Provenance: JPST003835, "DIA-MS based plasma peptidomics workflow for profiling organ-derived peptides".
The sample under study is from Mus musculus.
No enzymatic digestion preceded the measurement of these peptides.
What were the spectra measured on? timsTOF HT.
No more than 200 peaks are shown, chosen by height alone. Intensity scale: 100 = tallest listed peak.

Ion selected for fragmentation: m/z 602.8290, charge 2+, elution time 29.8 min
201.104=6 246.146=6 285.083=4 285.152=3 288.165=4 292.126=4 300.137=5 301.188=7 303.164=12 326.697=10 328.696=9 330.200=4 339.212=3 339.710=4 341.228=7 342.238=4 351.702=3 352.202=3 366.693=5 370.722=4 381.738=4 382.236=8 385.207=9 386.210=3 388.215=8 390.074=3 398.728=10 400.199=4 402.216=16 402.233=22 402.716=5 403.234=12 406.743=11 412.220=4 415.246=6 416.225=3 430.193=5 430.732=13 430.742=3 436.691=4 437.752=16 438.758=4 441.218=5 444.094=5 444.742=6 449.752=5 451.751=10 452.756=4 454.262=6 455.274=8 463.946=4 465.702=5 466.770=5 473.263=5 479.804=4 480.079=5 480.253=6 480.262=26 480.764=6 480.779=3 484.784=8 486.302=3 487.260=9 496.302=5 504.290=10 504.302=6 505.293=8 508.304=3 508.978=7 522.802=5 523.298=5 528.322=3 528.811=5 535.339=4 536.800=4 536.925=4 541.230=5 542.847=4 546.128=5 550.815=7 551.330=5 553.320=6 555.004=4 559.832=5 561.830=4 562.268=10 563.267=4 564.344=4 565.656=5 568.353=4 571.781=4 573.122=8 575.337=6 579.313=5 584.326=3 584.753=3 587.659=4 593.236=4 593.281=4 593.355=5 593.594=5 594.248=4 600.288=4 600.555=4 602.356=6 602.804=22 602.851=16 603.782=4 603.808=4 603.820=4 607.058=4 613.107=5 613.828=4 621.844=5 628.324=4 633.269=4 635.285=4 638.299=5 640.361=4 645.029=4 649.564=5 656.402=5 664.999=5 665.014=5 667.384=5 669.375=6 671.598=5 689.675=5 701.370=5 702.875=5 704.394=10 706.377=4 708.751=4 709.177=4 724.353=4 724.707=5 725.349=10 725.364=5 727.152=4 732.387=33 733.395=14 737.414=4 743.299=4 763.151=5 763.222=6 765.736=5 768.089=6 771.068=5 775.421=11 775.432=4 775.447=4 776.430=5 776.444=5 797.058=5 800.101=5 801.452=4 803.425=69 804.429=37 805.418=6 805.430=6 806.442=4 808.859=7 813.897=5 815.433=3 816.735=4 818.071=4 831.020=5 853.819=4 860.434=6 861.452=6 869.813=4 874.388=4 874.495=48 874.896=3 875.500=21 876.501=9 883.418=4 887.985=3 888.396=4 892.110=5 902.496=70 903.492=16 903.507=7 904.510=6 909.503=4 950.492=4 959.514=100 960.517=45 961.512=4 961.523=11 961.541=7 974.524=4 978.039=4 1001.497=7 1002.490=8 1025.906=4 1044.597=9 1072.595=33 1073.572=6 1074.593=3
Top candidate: ALRYPMAVGLN, probability 99%
Modified residues: none
Formula: C54H89N15O14S
Monoisotopic mass: 1203.6434 Da
Precursor error: +0.0 ppm
Intensity explained: 47%
Cleavages seen: 7 of 10
From protein: Large ribosomal subunit protein eL36 (Rpl36, P47964)
Position in protein: 2-12
Protein's organism: Mus musculus
Observed mass: 1203.643 Da
Stretches of unproven order: A1-R3, P5-M6
Peak identities: 246.146 (y2), 300.137 (int. PMA), 303.164 (y3), 341.228 (b3), 366.693 (b6^2), 385.207 (y4-NH3), 386.210 (y4-NH3 M+1), 402.216 (b7^2), 402.233 (y4), 402.716 (b7^2 M+1), 403.234 (y4 M+1), 451.751 (b8^2), 473.263 (y5), 480.262 (b9^2), 480.764 (b9^2 M+1), 487.260 (b4-NH3), 504.290 (b4), 536.800 (b10^2), 584.326 (b5-NH3), 701.370 (y7), 704.394 (a6), 732.387 (b6), 733.395 (b6 M+1), 775.432 (a7), 803.425 (b7), 804.429 (b7 M+1), 805.430 (b7 M+2), 874.495 (a8), 875.500 (a8 M+1), 876.501 (a8 M+2), 902.496 (b8), 903.492 (b8 M+1), 903.507 (b8 M+1), 904.510 (b8 M+2), 959.514 (b9), 960.517 (b9 M+1), 961.512 (b9 M+2), 961.523 (b9 M+2), 1044.597 (a10), 1072.595 (b10)